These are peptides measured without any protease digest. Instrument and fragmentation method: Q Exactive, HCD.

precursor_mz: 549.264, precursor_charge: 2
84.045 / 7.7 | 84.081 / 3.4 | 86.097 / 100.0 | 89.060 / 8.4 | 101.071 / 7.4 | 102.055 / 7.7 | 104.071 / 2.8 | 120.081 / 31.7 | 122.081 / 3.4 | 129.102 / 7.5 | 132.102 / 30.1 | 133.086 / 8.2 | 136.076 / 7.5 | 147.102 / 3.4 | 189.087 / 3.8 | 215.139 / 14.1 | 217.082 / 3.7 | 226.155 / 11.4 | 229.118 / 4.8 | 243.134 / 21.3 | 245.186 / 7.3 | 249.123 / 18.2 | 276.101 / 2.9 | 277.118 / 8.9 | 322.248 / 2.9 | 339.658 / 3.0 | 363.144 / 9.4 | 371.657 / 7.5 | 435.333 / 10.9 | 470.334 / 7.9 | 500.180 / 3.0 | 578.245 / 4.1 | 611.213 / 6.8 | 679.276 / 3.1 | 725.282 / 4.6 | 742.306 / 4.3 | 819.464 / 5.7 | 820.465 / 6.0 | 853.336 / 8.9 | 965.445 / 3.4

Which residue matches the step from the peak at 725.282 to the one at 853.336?
The spacing comes out at 128.054. That corresponds to glutamine (Q), residue mass 128.059.

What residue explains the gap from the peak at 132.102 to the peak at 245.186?
The gap is 113.084, which matches leucine or isoleucine (L/I), residue mass 113.084.

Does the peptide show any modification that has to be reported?
Modified: yes (oxidation on M6).

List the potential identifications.
- IEYGDM[Oxidation]QLI, probability 0.99

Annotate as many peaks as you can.
immonium L/I at 86.097, y1 at 132.102, b2 at 243.134, a2 at 215.139, b7 at 853.336, immonium E at 102.055, immonium E-H2O at 84.045, immonium Y at 136.076, immonium Q at 101.071, y2 at 245.186, b6 at 725.282, b5 at 578.245, M[Oxidation]Q internal at 276.101

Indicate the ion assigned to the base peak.
Assignment for m/z 86.097: immonium L/I, i.e. the immonium ion of leucine or isoleucine.

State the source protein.
6-phosphogluconate dehydrogenase, decarboxylating (PGD, P52209), residues 190 to 198.